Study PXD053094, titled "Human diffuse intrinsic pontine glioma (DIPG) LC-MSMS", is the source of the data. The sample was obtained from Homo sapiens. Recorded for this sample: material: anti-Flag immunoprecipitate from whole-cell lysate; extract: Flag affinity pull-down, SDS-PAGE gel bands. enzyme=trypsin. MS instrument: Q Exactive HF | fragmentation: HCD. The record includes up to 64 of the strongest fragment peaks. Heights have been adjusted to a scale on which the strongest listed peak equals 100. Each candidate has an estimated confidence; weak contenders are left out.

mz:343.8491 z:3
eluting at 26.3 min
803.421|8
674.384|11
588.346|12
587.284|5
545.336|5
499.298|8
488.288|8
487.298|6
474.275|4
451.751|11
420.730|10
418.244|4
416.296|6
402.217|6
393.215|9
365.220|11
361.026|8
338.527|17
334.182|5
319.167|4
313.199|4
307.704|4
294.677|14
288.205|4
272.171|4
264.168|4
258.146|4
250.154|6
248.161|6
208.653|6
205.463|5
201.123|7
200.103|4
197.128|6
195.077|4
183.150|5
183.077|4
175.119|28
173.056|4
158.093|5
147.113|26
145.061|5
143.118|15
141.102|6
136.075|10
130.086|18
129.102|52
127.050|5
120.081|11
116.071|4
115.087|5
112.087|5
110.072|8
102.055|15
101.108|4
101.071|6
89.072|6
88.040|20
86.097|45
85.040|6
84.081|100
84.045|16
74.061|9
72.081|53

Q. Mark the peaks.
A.
- y1++, 74.06
- Imm-Q-NH3, 84.05
- Imm-K-NH3, 84.08
- Imm-L/I, 86.10
- a1, 88.04
- Imm-Q, 101.07
- Imm-K, 101.11
- Imm-R-NH3, 112.09
- y2-NH3++, 116.07
- y1-H2O, 129.10
- y1-NH3, 130.09
- a2, 145.06
- y1, 147.11
- b2, 173.06
- y2, 248.16
- y5++, 307.70
- y6++, 365.22
- y7-NH3++, 420.73

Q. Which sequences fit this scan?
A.
1. DGQDRPLTK (prob. 0.99)

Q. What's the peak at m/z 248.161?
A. The peak at m/z 248.161 is assigned to y2, which represents the last 2 residues (TK), charge 1+.